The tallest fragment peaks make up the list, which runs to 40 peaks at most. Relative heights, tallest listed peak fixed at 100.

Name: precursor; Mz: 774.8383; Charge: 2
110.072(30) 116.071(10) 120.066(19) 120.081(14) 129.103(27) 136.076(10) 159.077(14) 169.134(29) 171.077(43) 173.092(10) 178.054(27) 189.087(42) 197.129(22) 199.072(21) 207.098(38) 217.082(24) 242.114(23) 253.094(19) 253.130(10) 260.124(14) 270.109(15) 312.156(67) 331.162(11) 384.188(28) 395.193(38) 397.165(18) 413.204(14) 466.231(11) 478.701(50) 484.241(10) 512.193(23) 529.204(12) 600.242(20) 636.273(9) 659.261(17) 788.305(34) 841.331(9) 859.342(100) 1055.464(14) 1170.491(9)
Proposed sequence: MQHDFEAPVDTAST
Confidence: 99%
Lower-ranked matches: n/a
Monoisotopic mass: 1547.6562 Da
Precursor error: +3.8 ppm
Protein: Cytochrome c oxidase subunit (A0A1I8GM94)
Protein positions: 10-23
Protein's organism: Macrostomum lignano
Measured neutral mass: 1547.662 Da
Cleavage: one end was not made by the enzyme
Residues the ladder does not order: M1-H3
Annotated peaks: 120.066 (y1+); 207.098 (y2+); 397.165 (b3+); 512.193 (b4+); 659.261 (b5+); 788.305 (b6+); 859.342 (b7+); 478.701 (b8++); 1055.464 (b9+); 1170.491 (b10+); 636.273 (b11++); 189.087 (y2-H2O+); 260.124 (y3-H2O+); 841.331 (b7-H2O+); 159.077 (internal AS); 169.134 (internal PV-CO); 173.092 (internal TA); 197.129 (internal PV); 199.072 (internal DT-H2O); 217.082 (internal DT); 253.094 (internal HD); 312.156 (internal PVD); 413.204 (internal PVDT); 484.241 (internal PVDTA); 529.204 (internal HDFE); 110.072 (immonium H); 120.081 (immonium F)

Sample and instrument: organism=Macrostomum lignano. Digestion of the proteins employed Lys-N. Setup: Q Exactive, HCD.